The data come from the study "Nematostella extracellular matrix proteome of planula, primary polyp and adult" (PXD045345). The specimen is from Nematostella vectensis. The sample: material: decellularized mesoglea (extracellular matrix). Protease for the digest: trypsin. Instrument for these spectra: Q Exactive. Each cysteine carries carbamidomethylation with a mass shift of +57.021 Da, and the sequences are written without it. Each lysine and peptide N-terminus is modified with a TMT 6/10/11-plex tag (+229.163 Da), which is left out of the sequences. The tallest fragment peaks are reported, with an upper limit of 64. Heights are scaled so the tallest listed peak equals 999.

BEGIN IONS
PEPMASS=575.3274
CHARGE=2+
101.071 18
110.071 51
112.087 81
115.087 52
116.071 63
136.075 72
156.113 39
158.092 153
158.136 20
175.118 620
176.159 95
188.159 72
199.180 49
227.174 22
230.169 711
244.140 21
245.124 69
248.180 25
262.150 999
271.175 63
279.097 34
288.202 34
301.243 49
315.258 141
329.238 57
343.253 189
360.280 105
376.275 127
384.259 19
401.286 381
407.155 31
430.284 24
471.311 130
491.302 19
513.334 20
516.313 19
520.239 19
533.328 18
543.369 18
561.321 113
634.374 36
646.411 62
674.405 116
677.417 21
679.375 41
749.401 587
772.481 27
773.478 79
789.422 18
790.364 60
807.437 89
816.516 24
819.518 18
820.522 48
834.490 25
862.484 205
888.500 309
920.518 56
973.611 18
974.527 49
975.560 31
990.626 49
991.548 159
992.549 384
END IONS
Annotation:
immonium R-NH3: 112.09
y1-NH3: 158.09
y1: 175.12
tag ion: 230.17
y2-H2O: 244.14
y2-NH3: 245.12
y2: 262.15
a1: 315.26
b1: 343.25
a2: 533.33
b2: 561.32
a3: 646.41
b3: 674.41
b4: 773.48
y6-NH3: 790.36
b5: 888.50
ID: IW(diox)LVDSR
Estimated confidence: 0.90
PTMs: dioxidation on W2
Molecular formula: C49[13C]4H85N12[15N]O15
Error: +0.9 ppm
Intensity explained: 51%
Order taken from the database: none